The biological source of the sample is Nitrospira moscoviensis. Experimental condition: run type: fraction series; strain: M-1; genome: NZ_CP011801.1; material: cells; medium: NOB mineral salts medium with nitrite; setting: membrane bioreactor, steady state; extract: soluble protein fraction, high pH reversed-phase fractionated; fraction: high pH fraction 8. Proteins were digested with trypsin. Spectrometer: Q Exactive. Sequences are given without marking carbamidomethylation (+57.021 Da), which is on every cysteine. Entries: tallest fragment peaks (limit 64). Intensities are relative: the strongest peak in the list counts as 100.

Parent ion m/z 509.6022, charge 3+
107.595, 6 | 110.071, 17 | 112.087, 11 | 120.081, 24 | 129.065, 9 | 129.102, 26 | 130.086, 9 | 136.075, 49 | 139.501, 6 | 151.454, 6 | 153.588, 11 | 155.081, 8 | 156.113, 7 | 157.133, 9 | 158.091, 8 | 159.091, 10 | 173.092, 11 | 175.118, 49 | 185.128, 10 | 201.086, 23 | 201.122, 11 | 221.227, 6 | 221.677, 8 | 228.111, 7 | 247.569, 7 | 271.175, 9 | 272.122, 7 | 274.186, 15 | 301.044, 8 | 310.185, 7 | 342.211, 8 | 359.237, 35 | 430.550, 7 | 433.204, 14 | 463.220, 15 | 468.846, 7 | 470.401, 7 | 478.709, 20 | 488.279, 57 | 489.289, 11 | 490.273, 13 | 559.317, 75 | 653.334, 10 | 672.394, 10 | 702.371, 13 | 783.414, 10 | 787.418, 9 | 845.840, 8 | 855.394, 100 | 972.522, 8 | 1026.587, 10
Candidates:
  GRLYYSDIAEALR - 99%
Modified residues: none | Precursor mass error: -2.7 ppm | Explained intensity: 61% | Protein's organism: Nitrospira moscoviensis | Neutral mass: 1525.785 Da | Order not shown by the fragments: G1-Y4, A11-L12
Annotation: imm. R-NH3 (112.087); imm. Y (136.075); int(IA-CO) (157.133); y(1)-NH3+ (158.091); int(AE-CO) (173.092); y(1)+ (175.118); int(IA) (185.128); int(AE) (201.086); y(2)-NH3+ (271.175); int(AEA) (272.122); b(3)-NH3+ (310.185); y(3)-NH3+ (342.211); y(3)+ (359.237); y(4)+ (488.279); b(4)+ (490.273); y(5)+ (559.317); b(5)+ (653.334); y(6)+ (672.394); y(7)+ (787.418); b(7)+ (855.394)